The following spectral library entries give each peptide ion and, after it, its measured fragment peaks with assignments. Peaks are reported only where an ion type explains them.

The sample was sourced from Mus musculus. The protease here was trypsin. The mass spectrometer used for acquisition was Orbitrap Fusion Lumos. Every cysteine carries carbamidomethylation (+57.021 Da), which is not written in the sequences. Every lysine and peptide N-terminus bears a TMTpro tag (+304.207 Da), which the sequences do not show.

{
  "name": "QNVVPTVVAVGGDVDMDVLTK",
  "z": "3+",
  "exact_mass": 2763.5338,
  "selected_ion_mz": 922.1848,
  "mz": [171.113,181.097,199.107,270.181,280.165,298.176,305.214,329.146,369.249,397.244,433.273,451.319,468.282,547.315,552.367,618.388,646.384,665.450,717.458,745.452,764.519,879.545,925.541,926.543,943.550,1024.610,1042.621,1141.687],
  "int": [4,9,5,4,12,10,16,4,3,7,5,32,6,17,22,11,49,16,6,100,7,5,4,4,7,15,6,8],
  "annotation": ["internal-VA","internal-PT-H2O","internal-PT","internal-VVA","internal-VPT-H2O","internal-VPT","tag ion","internal-VGGD","internal-VVAV","internal-VVPT","b1","y1","internal-PTVVA","b2","y2","a3","b3","y3","a4","b4","y4","y5","b6-H2O","b6-H2O M+1","b6","b7-H2O","b7","b8"]
}
Probability: 99%

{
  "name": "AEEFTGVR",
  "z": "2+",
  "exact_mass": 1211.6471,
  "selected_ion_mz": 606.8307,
  "mz": [120.080,158.092,175.119,305.214,314.182,331.209,348.256,376.251,505.293,579.325,634.336,708.367,781.406,939.472],
  "int": [34,20,100,86,14,14,15,34,17,40,42,37,11,15],
  "annotation": ["imm(F)","y1-NH3","y1","tag ion","y3-NH3","y3","a1","b1","b2","y5","b3","y6","b4","b6"]
}
Probability: 99%

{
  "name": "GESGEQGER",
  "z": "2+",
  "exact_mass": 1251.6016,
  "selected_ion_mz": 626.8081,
  "mz": [112.087,158.092,175.119,297.119,305.214,315.129,344.156,361.182,362.235,463.283,471.230,472.214,489.241,491.278,578.310,617.804,618.287,635.331,675.305,736.379,744.328,762.337,764.374,864.437,891.379,892.431,949.451,1252.612],
  "int": [3,6,25,2,3,2,4,3,4,6,2,4,19,6,4,4,2,6,3,5,1,19,13,1,2,5,3,100],
  "annotation": ["imm(R-NH3)","y1-NH3","y1","internal-GEQ-H2O","tag ion","internal-GEQ","y3-NH3","y3","b1","a2","y4-H2O","y4-NH3","y4","b2","b3","p-H2O 2+","y5","b4","y6","a5","y7-H2O","y7","b5","a6","y8","b6","b7","p"]
}
Probability: 99%

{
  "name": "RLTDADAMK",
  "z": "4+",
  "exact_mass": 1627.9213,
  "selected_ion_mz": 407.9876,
  "mz": [305.214,451.320,524.291,582.361,773.447,790.474,861.510,976.537],
  "int": [25,65,5,3,3,31,7,100],
  "annotation": ["tag ion","y1","b7 2+","y2","b4-NH3","b4","b5","b6"]
}
Probability: 99%

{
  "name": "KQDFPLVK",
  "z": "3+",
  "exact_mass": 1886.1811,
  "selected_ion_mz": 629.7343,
  "mz": [120.081,305.214,451.319,490.804,550.388,663.471,669.407,760.524,907.592,980.599],
  "int": [21,41,83,100,29,15,20,68,34,23],
  "annotation": ["imm(F)","tag ion","y1","b3 2+","y2","y3","b6 2+","y4","y5","b3"]
}
Probability: 99%